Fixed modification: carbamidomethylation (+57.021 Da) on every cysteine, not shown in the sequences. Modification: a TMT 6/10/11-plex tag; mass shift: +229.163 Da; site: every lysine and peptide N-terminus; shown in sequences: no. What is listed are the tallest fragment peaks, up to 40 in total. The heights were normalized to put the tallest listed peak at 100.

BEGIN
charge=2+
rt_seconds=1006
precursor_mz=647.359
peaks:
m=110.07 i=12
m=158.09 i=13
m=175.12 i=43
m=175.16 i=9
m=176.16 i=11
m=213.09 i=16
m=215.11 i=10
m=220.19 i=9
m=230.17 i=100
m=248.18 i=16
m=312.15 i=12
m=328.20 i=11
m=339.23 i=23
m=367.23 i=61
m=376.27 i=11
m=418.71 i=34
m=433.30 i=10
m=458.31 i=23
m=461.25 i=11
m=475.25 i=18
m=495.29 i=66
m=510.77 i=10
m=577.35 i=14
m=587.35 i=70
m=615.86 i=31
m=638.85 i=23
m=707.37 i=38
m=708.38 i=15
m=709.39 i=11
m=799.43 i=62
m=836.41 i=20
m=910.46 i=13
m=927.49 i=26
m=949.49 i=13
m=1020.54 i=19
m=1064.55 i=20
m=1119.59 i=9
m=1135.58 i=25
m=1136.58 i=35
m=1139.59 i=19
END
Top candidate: HQPDEILGR - 99%
Chemical formula: C53[13C]4H93N16[15N]O17; Explained intensity: 71%; Backbone bonds with an ion: 6 of 8; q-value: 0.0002
Peaks accounted for: 175.12 -> y1 +R, 458.31 -> y4 +ILG, 587.35 -> y5 +E, 799.43 -> y7 +PD, 927.49 -> y8 +Q, 367.23 -> b1 +H, 495.29 -> b2 +Q, 707.37 -> b4 +PD, 836.41 -> b5 +E, 418.71 -> b5 2+, 949.49 -> b6 +I, 475.25 -> b6 2+, 1119.59 -> b8 +LG, 158.09 -> y1-NH3, 215.11 -> y2-NH3, 328.20 -> y3-NH3, 910.46 -> y8-NH3, 339.23 -> a1, 638.85 -> precursor-NH3 2+, 213.09 -> int(PD), 110.07 -> imm H, 230.17 -> tag ion

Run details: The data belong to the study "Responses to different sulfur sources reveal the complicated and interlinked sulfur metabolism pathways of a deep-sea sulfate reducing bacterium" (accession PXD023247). Taxon: Oceanidesulfovibrio marinus. Sample details: run type: fraction series; strain: CS1; material: cells. Proteins were subjected to digestion with trypsin. The mass spectrometer used was Q Exactive Plus, with HCD as the fragmentation method.